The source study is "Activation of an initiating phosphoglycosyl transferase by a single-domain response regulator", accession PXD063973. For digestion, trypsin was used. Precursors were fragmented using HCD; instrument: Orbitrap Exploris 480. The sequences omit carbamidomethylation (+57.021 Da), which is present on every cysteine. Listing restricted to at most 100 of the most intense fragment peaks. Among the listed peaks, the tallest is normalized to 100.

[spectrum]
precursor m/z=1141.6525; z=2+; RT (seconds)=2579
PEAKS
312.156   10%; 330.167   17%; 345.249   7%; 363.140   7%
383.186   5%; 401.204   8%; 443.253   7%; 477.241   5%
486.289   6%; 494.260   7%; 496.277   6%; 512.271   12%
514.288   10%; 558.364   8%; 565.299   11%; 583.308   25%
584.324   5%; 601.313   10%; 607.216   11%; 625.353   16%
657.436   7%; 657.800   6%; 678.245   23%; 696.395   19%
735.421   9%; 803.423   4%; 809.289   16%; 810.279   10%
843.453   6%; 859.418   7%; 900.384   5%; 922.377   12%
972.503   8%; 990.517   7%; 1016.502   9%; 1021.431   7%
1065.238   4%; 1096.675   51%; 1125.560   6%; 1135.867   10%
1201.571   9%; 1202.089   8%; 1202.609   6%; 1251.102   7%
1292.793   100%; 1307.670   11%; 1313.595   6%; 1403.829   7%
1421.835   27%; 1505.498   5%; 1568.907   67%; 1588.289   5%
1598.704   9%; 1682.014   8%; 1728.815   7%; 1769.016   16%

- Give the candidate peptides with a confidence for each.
  * LSELASIFEPVPQTLVNVVVK: 0.99

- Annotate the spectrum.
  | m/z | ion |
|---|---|
| 345.249 | y3 |
| 558.364 | y5 |
| 657.436 | y6 |
| 1096.675 | y10 |
| 1292.793 | y12 |
| 1421.835 | y13 |
| 1568.907 | y14 |
| 1682.014 | y15 |
| 1769.016 | y16 |
| 330.167 | b3 |
| 443.253 | b4 |
| 514.288 | b5 |
| 601.313 | b6 |
| 990.517 | b9 |
| 1403.829 | y13-H2O |
| 312.156 | b3-H2O |
| 496.277 | b5-H2O |
| 583.308 | b6-H2O |
| 696.395 | b7-H2O |
| 843.453 | b8-H2O |
| 972.503 | b9-H2O |
| 401.204 | SELA internal |